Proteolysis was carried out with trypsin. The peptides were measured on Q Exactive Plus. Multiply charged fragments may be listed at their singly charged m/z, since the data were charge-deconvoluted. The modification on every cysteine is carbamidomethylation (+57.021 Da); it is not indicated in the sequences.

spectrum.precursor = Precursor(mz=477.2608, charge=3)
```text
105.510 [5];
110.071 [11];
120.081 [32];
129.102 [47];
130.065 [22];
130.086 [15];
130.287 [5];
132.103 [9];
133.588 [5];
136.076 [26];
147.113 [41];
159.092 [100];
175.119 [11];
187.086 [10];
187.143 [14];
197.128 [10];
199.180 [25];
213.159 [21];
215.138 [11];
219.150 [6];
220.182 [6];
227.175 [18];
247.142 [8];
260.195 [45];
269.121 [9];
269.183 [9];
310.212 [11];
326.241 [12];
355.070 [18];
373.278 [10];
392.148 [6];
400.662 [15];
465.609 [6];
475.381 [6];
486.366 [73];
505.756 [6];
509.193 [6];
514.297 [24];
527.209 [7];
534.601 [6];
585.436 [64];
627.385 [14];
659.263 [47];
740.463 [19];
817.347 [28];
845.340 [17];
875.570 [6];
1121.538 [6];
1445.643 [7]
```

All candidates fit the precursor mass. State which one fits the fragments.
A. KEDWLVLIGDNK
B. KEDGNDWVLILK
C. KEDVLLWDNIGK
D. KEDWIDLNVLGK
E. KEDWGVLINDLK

Option B, KEDGNDWVLILK. Number of matched b and y ions: 1 for A, 8 for B, 1 for C, 1 for D and 2 for E.

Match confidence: very strong
Marked peaks: y1-H2O at 129.102 | y1-NH3 at 130.086 | y1 at 147.113 | imm W at 159.092 | y3 2+ at 187.143 | int. LI-CO at 199.180 | int. VL at 213.159 | int. LI at 227.175 | y2 at 260.195 | int. VLI at 326.241 | y3 at 373.278 | y4 at 486.366 | b5-NH3 at 527.209 | y5 at 585.436 | b6 at 659.263 | a7 at 817.347 | b7 at 845.340